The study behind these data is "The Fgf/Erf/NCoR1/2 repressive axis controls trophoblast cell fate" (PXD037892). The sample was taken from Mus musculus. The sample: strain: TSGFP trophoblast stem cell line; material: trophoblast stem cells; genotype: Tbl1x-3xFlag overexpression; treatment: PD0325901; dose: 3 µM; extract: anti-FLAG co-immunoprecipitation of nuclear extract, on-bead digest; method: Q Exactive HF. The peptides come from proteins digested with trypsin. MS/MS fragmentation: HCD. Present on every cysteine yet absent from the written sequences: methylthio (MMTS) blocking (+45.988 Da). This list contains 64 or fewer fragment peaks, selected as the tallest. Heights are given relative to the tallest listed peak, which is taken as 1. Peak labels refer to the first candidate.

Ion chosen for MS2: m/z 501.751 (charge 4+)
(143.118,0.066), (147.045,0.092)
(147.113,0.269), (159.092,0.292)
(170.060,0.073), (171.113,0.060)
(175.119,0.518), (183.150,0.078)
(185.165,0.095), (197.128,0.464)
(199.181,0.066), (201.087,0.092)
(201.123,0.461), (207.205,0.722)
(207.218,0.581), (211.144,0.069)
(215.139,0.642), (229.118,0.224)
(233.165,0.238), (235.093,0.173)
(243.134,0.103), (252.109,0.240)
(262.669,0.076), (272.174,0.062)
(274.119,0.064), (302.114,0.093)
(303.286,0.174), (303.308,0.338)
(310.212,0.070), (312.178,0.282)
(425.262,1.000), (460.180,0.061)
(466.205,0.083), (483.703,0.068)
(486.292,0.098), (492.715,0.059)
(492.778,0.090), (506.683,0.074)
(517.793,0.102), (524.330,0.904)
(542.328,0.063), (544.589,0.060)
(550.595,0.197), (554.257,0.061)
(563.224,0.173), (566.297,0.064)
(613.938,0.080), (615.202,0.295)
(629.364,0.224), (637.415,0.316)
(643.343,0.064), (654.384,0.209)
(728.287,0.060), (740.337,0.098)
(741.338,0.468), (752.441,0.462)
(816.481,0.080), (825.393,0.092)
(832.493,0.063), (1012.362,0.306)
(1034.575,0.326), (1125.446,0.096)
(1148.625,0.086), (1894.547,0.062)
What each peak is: 175.119 is y1 +R; 312.178 is y2 +H; 425.262 is y3 +I; 524.330 is y4 +V; 262.669 is y4(2+); 637.415 is y5 +L; 752.441 is y6 +D; 1034.575 is y9 +PGQ; 517.793 is y9(2+); 1148.625 is y10 +N; 643.343 is y11(2+) +H; 243.134 is b2 +EL; 566.297 is y10-NH3(2+); 215.139 is a2; 466.205 is internal DVHN
Possible identities: {"ELICDVHNPGQDLVIHR": "very high, 99%"}
Mods: only the fixed ones
Formula: C85H138N26O26S2
Share of listed intensity explained: 38%
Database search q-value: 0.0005
Observed mass: 2002.975 Da
Cleavage: one end was not made by the enzyme
Residues whose order the peaks leave open: E1-L2, I3-V6, P9-Q11